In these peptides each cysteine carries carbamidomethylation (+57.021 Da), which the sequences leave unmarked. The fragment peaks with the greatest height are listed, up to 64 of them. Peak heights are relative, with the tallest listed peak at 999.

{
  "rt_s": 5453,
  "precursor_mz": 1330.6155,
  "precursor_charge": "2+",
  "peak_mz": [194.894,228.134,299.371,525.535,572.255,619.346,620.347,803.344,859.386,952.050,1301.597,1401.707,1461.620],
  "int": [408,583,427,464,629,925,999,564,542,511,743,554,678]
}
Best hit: INICGSVDIVQCGPSSAVCMHDLK
Match confidence: 60%
Assignments: 1301.60 (y12) | 1461.62 (y13) | 228.13 (b2) | 803.34 (y6) | 859.39 (b8)

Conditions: Organism(s): Homo sapiens. Label-free quantitative proteomics of organelle (mitochondria)-enriched fractions of retinal pigment epithelium from human donor eyes, comparing donors without AMD (Minnesota Grading System stage 1) with donors with early AMD (stage 2). The aim is to find dysregulation of the RPE mitochondrial proteome during the transition from healthy aging to early AMD. Sample conditions: material: retinal pigment epithelium, organelle-enriched fraction; clinical group: no AMD (Minnesota Grading System stage 1). Proteins were proteolysed with trypsin. The instrument used was Orbitrap Fusion Lumos.